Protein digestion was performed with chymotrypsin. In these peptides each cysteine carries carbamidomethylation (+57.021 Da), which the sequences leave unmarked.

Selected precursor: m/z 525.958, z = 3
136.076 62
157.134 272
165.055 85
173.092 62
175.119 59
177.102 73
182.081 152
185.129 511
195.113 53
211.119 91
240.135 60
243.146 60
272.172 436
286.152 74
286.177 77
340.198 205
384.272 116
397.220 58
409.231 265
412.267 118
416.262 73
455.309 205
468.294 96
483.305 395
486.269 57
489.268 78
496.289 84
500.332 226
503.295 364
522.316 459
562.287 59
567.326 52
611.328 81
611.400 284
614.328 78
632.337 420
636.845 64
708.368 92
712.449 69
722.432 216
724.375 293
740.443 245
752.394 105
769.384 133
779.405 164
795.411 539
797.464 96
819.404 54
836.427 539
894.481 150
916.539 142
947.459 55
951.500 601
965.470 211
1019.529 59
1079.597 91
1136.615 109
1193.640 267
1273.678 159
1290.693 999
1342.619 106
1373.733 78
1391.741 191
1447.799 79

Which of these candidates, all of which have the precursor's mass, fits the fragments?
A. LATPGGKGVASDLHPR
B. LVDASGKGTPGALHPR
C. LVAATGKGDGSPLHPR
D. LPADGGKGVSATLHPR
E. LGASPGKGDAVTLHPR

LATPGGKGVASDLHPR, option A.

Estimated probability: 99%
Peaks accounted for:
ion	m/z
a2+	157.134
internal AT	173.092
y1+	175.119
b2+	185.129
internal GGK	243.146
y2+	272.172
b3+	286.177
internal PGGK	340.198
internal PGGKG	397.220
y3+	409.231
internal PGGKGV	496.289
y4+	522.316
y13-H2O++	636.845
y6+	724.375
y7+	795.411
y8+	894.481
y9+	951.500
y10+	1079.597
y11+	1136.615
y12+	1193.640
y13-NH3+	1273.678
y13+	1290.693
y14-H2O+	1373.733
y14+	1391.741
Likely co-fragmented peptide: ARAIAKEGFESIRQ, charge 3, m/z 525.96; its peaks: b4+ 412.267, y3+ 416.262, b5+ 483.305, y4+ 503.295, b6+ 611.400, y5+ 632.337, b7+ 740.443, y6+ 779.405, b8+ 797.464, y7+ 836.427, y8+ 965.470